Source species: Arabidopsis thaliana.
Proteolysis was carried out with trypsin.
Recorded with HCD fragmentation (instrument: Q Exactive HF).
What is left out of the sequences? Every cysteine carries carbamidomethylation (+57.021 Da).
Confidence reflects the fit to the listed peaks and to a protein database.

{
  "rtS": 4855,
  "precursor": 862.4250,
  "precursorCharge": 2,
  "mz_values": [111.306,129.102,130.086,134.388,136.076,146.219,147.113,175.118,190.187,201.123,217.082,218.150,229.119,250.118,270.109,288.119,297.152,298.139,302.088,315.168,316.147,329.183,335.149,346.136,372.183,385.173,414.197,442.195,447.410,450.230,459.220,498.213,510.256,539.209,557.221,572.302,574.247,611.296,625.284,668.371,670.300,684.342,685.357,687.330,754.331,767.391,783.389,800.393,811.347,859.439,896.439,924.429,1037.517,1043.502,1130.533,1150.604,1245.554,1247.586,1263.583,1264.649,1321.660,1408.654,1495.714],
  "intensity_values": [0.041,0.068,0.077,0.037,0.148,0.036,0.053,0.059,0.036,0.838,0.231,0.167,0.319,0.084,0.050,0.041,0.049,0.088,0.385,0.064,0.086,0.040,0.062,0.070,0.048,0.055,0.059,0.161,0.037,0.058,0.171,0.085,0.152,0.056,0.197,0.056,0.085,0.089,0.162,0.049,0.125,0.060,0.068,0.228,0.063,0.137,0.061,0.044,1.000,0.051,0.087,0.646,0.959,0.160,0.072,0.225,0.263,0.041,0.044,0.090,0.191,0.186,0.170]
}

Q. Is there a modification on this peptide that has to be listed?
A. No, none to report.

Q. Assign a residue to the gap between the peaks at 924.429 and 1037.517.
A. The gap amounts to 113.088; the matching residue is leucine or isoleucine (L/I) at residue mass 113.084.

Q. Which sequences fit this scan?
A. DISSGNILLGEDYEAK (near certain, 99%)

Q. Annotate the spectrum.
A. y1 = 147.113, y2 = 218.150, y4 = 510.256, y5 = 625.284, y6 = 754.331, y7 = 811.347, y8 = 924.429, y9 = 1037.517, y10 = 1150.604, y11 = 1264.649, y12 = 1321.660, y14 = 1495.714, b2 = 229.119, b3 = 316.147, b6 = 574.247, b7 = 687.330, y1-H2O = 129.102, y1-NH3 = 130.086, y3-H2O = 329.183, b3-H2O = 298.139, b4-H2O = 385.173, b5-H2O = 442.195, b6-NH3 = 557.221, b7-NH3 = 670.300, b8-NH3 = 783.389, a2 = 201.123, internal-SSGN = 346.136, imm(Y) = 136.076

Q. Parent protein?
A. MDIS1-interacting receptor like kinase 2 (MIK2, Q8VZG8), residues 905 to 920; it is shared, with other genes numbering 4.

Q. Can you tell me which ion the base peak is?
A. The ion y7 accounts for m/z 811.347: the last 7 residues (GEDYEAK), charge 1+.

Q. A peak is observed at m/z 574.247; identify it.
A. That's b6 at m/z 574.247, in other words the first 6 residues (DISSGN), charge 1+.

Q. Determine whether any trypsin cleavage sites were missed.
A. No missed cleavages.